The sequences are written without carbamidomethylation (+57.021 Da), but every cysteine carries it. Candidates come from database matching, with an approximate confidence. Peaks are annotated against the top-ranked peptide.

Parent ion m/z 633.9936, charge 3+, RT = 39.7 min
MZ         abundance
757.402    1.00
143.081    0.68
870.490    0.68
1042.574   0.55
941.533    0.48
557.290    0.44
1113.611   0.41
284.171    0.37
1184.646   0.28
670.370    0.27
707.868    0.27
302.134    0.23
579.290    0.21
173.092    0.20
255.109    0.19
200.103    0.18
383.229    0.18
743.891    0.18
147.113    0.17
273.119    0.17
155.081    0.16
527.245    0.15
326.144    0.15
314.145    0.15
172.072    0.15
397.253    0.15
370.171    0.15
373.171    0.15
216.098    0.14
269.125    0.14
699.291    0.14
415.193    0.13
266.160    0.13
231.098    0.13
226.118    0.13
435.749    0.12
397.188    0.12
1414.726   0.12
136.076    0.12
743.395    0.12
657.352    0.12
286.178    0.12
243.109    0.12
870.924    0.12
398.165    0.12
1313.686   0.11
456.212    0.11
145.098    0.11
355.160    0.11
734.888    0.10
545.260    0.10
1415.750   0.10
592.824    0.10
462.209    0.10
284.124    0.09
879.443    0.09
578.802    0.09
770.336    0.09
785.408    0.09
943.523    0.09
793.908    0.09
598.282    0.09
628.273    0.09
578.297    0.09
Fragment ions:
  143.081 b2
  145.098 int(TA-CO)
  147.113 y1
  155.081 int(TA-H2O)
  172.072 int(GN)
  173.092 int(TA)
  200.103 b3
  216.098 int(NT)
  231.098 int(TE)
  243.109 int(AGN)
  255.109 int(GNT-H2O)
  266.160 y2-H2O
  273.119 int(GNT)
  284.124 int(ATE-H2O)
  284.171 y2
  286.178 int(TAL)
  302.134 int(ATE)
  314.145 b4
  373.171 int(ATEA)
  397.188 b5-H2O
  397.253 y3
  398.165 b5-NH3
  415.193 b5
  435.749 y7²⁺
  557.290 y4
  592.824 y11²⁺
  657.352 y12²⁺
  670.370 y5
  699.291 b8-NH3
  707.868 y13²⁺
  734.888 y14-NH3²⁺
  743.395 y14²⁺
  743.891 y14²⁺ 13C
  757.402 y6
  770.336 b9-NH3
  785.408 y15-NH3²⁺
  793.908 y15²⁺
  870.490 y7
  870.924 y17-NH3²⁺
  879.443 y17²⁺
  941.533 y8
  1042.574 y9
  1113.611 y10
  1184.646 y11
  1313.686 y12
  1414.726 y13
Peptide: AAGNTATEAATALSICLHK (confidence 99%)
Modifications: only the fixed ones | Chemical formula: C79H134N24O28S | Calculated mass: 1898.9520 Da | Intensity explained: 82% | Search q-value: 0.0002 | Protein: Uncharacterized protein (PSYICH_LOCUS9930, A0A9P0CXQ2) | Location: 108-126 | Observed mass: 1898.959 Da | Order not shown by the fragments: none

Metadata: Source organism: Psylliodes chrysocephalus. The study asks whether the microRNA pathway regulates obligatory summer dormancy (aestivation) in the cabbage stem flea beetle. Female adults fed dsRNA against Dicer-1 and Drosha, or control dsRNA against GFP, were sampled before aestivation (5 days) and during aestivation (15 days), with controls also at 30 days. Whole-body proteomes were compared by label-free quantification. Conditions of this sample: material: whole body, adult females (pool of 4). enzyme=trypsin. The instrument in this experiment was Q Exactive; ions were fragmented by HCD.